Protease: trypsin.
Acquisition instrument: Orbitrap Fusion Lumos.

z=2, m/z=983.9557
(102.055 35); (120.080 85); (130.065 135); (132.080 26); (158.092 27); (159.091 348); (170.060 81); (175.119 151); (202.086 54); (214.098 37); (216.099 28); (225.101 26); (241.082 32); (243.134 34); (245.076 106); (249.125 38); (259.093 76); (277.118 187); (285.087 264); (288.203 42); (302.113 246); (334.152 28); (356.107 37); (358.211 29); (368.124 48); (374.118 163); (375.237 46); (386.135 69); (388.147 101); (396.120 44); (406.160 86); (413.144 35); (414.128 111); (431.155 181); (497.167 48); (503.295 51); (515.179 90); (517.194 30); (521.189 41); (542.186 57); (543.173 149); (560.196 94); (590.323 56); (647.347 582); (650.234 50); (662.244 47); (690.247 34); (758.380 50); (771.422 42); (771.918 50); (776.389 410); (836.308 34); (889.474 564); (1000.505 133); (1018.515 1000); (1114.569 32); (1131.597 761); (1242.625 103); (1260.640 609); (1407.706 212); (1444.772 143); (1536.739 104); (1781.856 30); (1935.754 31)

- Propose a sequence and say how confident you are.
  WDEEFEIELEGSQSLR (very high)

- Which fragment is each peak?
  102.055 is imm. E, 120.080 is imm. F, 158.092 is y1-17, 159.091 is imm. W, 175.119 is y1, 216.099 is internal SQ, 241.082 is internal EE-18, 243.134 is internal EI, 245.076 is internal DE, 249.125 is internal EF-28, 259.093 is internal EE, 277.118 is internal EF, 288.203 is y2, 302.113 is b2, 356.107 is internal DEE-18, 358.211 is y3-17, 374.118 is internal DEE, 375.237 is y3, 388.147 is internal EEF-18, 406.160 is internal EEF, 413.144 is b3-18, 431.155 is b3, 503.295 is y4, 521.189 is internal DEEF, 542.186 is b4-18, 560.196 is b4, 590.323 is y5, 647.347 is y6, 758.380 is y7-18, 776.389 is y7, 836.308 is b6, 889.474 is y8, 1000.505 is y9-18, 1018.515 is y9, 1114.569 is y10-17, 1131.597 is y10, 1242.625 is y11-18, 1260.640 is y11, 1407.706 is y12, 1536.739 is y13

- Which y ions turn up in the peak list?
  y1, y2, y3, y4, y5, y6, y7, y8, y9, y10, y11, y12 and y13.

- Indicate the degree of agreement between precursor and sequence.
  By calculation the m/z is 983.9551, which means an error of +0.6 ppm.

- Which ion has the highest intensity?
  m/z 1018.515 is y9: the last 9 residues (ELEGSQSLR), charge 1+.

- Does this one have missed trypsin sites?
  No missed cleavages.